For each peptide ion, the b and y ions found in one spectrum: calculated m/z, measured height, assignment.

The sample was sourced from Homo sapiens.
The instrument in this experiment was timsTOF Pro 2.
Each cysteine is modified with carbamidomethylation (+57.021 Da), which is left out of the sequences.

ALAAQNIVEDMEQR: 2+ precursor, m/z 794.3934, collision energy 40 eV
1. 256.166	35% [b3]
2. 303.178	36% [y2]
3. 327.203	49% [b4]
4. 432.220	22% [y3]
5. 455.261	16% [b5]
6. 563.261	11% [y4]
7. 569.304	32% [b6]
8. 678.288	39% [y5]
9. 682.388	31% [b7]
10. 781.457	29% [b8]
11. 807.330	58% [y6]
12. 906.399	100% [y7]
13. 910.499	17% [b9]
14. 1019.483	21% [y8]
15. 1133.526	17% [y9]
16. 1156.567	13% [b11]
17. 1261.584	24% [y10]
18. 1285.609	13% [b12]
19. 1332.621	15% [y11]
20. 1403.658	14% [y12]

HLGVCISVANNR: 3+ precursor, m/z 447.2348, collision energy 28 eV
1. 308.172	23% [b3]
2. 384.197	18% [b7++]
3. 403.205	16% [y3]
4. 407.240	33% [b4]
5. 474.242	100% [y4]
6. 567.271	21% [b5]
7. 573.310	29% [y5]
8. 660.342	80% [y6]
9. 680.355	22% [b6]
10. 767.387	14% [b7]
11. 773.426	15% [y7]
12. 866.455	11% [b8]
13. 937.492	6% [b9]

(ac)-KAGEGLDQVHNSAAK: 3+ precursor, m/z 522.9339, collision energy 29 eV
1. 299.171	22% [b3]
2. 428.214	8% [b4]
3. 485.241	44% [y9++]
4. 570.294	100% [y11++]
5. 596.291	40% [b11++]
6. 627.321	24% [y6]
7. 634.815	90% [y12++]
8. 639.807	31% [b12++]
9. 675.326	44% [b13++]
10. 698.844	42% [y14++]
11. 841.405	7% [b8]
12. 1139.580	31% [y11]

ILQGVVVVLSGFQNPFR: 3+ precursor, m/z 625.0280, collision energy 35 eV
1. 322.187	62% [y2]
2. 419.240	36% [y3]
3. 511.324	61% [b5]
4. 533.277	100% [y9++]
5. 533.283	35% [y4]
6. 610.392	65% [b6]
7. 661.342	19% [y5]
8. 709.461	63% [b7]
9. 808.410	37% [y6]
10. 808.529	27% [b8]
11. 865.432	48% [y7]
12. 921.613	56% [b9]
13. 952.464	50% [y8]
14. 1065.548	24% [y9]
15. 1164.616	53% [y10]
16. 1362.753	19% [y12]

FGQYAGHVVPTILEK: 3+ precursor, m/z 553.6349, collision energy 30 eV
1. 276.155	26% [y2]
2. 333.156	13% [b3]
3. 350.716	56% [y6++]
4. 381.172	61% [b7++]
5. 389.239	48% [y3]
6. 430.706	59% [b8++]
7. 480.240	54% [b9++]
8. 502.324	84% [y4]
9. 518.313	56% [y9++]
10. 546.824	65% [y10++]
11. 582.343	71% [y11++]
12. 603.371	38% [y5]
13. 624.278	65% [b6]
14. 663.874	75% [y12++]
15. 700.424	100% [y6]
16. 727.904	45% [y13++]
17. 756.414	67% [y14++]
18. 756.896	54% [b14++]
19. 761.337	68% [b7]
20. 799.492	73% [y7]
21. 860.405	41% [b8]
22. 898.561	30% [y8]
23. 959.473	21% [b9]
24. 1092.641	16% [y10]

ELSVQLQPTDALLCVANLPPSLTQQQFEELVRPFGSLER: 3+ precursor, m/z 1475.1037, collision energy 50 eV
1. 670.377	49% [b6]
2. 789.917	10% [y13++]
3. 798.436	62% [b7]
4. 805.420	85% [y7]
5. 895.488	67% [b8]
6. 1032.529	55% [y17++]
7. 1229.640	88% [y21++]
8. 1286.182	68% [y22++]
9. 1378.722	100% [y24++]
10. 1564.813	58% [y27++]

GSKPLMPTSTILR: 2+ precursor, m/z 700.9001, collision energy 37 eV
1. 370.208	90% [b4]
2. 483.293	29% [b5]
3. 614.333	42% [b6]
4. 690.414	46% [y6]
5. 711.386	26% [b7]
6. 787.467	100% [y7]
7. 918.508	58% [y8]
8. 1000.513	29% [b10]
9. 1031.592	35% [y9]
10. 1113.597	39% [b11]
11. 1128.645	55% [y10]

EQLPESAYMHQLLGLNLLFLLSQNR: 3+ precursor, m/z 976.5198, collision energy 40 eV
1. 371.193	69% [b3]
2. 504.252	58% [y4]
3. 597.288	46% [b5]
4. 609.354	100% [y10++]
5. 617.337	54% [y5]
6. 714.335	25% [b12++]
7. 730.421	75% [y6]
8. 770.877	79% [b13++]
9. 855.930	41% [b15++]
10. 871.520	7% [y15++]
11. 877.489	68% [y7]
12. 940.049	99% [y16++]
13. 969.493	62% [b17++]
14. 990.573	38% [y8]
15. 1026.035	58% [b18++]
16. 1087.101	51% [y18++]
17. 1099.569	46% [b19++]
18. 1156.111	62% [b20++]
19. 1212.653	62% [b21++]
20. 1217.700	60% [y10]
21. 1230.657	46% [y21++]
22. 1279.183	75% [y22++]
23. 1335.725	64% [y23++]

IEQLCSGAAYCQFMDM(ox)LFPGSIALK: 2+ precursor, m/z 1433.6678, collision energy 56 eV
1. 331.234	100% [y3]
2. 371.193	81% [b3]
3. 444.318	22% [y4]
4. 685.424	80% [y7]
5. 731.339	76% [b6]
6. 832.493	23% [y8]
7. 859.398	67% [b8]
8. 930.435	58% [b9]
9. 1092.612	9% [y10]
10. 1093.498	47% [b10]

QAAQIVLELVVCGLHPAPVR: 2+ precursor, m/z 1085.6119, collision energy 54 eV
1. 371.240	100% [y3]
2. 399.199	49% [b4]
3. 442.277	36% [y4]
4. 512.283	71% [b5]
5. 539.330	96% [y5]
6. 611.351	42% [b6]
7. 676.389	40% [y6]
8. 724.435	59% [b7]
9. 846.494	69% [y8]
10. 853.478	26% [b8]
11. 966.562	39% [b9]
12. 1006.525	55% [y9]
13. 1065.630	35% [b10]
14. 1105.594	45% [y10]
15. 1164.699	14% [b11]
16. 1204.662	27% [y11]
17. 1317.746	62% [y12]
18. 1658.941	14% [y15]

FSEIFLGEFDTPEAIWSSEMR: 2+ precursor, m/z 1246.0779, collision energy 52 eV
1. 306.159	53% [y2]
2. 364.150	61% [b3]
3. 477.234	45% [b4]
4. 522.234	62% [y4]
5. 609.266	52% [y5]
6. 624.303	38% [b5]
7. 737.387	100% [b6]
8. 795.345	55% [y6]
9. 908.429	47% [y7]
10. 923.451	72% [b8]
11. 979.467	73% [y8]
12. 1070.519	42% [b9]
13. 1185.546	42% [b10]
14. 1205.562	66% [y10]
15. 1286.594	33% [b11]
16. 1306.610	20% [y11]
17. 1568.705	53% [y13]
18. 1697.748	17% [y14]

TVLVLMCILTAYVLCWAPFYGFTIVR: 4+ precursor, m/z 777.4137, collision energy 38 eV
1. 817.431	50% [b7]
2. 1002.541	67% [y8]
3. 1145.608	26% [y19++]
4. 1356.710	100% [y11]

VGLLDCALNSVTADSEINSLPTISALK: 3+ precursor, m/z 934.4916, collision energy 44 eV
1. 498.292	100% [b5]
2. 729.360	54% [b7]
3. 729.451	51% [y7]
4. 842.444	85% [b8]
5. 1043.609	77% [y10]